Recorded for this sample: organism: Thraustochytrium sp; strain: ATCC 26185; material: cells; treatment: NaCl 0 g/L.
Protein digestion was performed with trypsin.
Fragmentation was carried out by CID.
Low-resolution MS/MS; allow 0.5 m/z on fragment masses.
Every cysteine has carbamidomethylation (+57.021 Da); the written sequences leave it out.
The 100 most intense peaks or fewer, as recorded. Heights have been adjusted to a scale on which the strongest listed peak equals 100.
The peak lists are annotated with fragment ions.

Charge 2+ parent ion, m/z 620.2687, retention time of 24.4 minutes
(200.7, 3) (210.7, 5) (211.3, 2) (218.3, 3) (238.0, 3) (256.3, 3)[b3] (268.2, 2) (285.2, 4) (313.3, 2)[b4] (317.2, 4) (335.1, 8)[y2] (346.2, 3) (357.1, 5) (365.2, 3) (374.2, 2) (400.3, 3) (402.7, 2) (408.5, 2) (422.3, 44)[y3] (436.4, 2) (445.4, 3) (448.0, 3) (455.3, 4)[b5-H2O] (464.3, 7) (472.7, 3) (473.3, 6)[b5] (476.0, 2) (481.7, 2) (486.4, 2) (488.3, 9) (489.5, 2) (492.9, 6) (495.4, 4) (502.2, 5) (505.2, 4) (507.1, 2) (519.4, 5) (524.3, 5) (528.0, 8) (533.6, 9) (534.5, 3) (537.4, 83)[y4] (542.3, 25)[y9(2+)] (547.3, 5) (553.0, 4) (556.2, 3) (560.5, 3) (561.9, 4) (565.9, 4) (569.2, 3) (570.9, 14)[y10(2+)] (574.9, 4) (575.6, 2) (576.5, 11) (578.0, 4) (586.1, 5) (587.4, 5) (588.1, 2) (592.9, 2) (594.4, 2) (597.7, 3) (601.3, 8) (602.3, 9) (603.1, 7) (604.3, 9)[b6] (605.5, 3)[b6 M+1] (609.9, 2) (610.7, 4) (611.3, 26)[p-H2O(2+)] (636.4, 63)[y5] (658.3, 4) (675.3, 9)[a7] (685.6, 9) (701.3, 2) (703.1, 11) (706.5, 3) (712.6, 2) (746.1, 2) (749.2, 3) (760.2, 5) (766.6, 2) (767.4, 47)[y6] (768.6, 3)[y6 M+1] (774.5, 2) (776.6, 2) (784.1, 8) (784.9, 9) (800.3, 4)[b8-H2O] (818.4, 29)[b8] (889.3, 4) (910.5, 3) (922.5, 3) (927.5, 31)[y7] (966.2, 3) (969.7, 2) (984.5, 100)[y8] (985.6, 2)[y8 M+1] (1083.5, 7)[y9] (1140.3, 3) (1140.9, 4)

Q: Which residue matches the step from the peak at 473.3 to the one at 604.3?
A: It works out to 131.0, which fits methionine (M) (residue mass 131.0).

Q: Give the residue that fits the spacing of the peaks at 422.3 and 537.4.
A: The peaks are 115.1 apart, matching aspartate (D) with residue mass 115.0.

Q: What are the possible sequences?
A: VGVGCMVDSCR - 99%

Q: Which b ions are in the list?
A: b3, b4, b5, b6 and b8.

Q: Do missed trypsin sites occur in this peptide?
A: No.

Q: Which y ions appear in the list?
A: y2, y3, y4, y5, y6, y7, y8, y9 and y10.

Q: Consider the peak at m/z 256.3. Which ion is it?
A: The ion at m/z 256.3 is b3, corresponding to the first 3 residues (VGV), charge 1+.